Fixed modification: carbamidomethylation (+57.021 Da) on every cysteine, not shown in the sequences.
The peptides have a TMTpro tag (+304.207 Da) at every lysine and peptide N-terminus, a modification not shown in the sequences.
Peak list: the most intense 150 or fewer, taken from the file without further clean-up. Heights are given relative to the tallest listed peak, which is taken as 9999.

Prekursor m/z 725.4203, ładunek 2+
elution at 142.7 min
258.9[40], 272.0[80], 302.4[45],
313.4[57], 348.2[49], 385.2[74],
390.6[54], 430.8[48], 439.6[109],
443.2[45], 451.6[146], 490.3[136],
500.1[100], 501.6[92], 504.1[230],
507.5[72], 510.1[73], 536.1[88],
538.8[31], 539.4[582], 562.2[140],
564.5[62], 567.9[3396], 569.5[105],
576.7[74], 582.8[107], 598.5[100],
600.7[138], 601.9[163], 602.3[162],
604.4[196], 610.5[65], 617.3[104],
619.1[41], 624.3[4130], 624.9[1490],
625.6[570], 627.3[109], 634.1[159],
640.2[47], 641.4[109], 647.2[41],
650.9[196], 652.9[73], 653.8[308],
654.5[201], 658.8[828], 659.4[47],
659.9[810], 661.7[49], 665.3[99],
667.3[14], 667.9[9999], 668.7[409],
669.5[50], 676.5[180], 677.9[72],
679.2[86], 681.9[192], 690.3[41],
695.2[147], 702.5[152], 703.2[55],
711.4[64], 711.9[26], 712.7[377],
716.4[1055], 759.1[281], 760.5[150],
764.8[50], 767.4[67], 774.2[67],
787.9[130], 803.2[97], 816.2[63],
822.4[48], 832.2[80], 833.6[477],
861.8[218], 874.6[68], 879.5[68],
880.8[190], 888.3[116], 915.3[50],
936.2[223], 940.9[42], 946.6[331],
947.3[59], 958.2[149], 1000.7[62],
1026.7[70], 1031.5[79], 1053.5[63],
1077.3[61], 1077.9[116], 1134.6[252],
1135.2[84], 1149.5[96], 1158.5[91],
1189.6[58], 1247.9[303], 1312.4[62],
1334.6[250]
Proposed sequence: SALASVIMGLSP
Chance of being right: 0.90
Calculated mass: 1448.8233 Da
Explained intensity: 5%
Protein: Serine/threonine-protein phosphatase 2A 65 kDa regulatory subunit A alpha isoform (Ppp2r1a, Q76MZ3)
Taxon: Mus musculus
Observed mass: 1448.826 Da
Matched peaks: y5 at 504.1, b6 at 833.6, b7 at 946.6, b9 at 1134.6, b10 at 1247.9, b11 at 1334.6

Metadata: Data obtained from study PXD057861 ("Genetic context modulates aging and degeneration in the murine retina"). The sample derives from Mus musculus. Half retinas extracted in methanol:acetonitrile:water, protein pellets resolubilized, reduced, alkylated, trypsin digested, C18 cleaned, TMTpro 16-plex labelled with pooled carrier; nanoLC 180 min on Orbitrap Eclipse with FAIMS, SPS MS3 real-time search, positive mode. Sample conditions: material: retina; mixed conditions: nine mouse strains at 4, 12 and 18 months, both sexes, plus pooled carrier channel. Proteolysis was carried out with trypsin. The mass spectrometer used was Orbitrap Eclipse, with CID as the fragmentation method. Expect fragment mass errors of up to 0.5 m/z.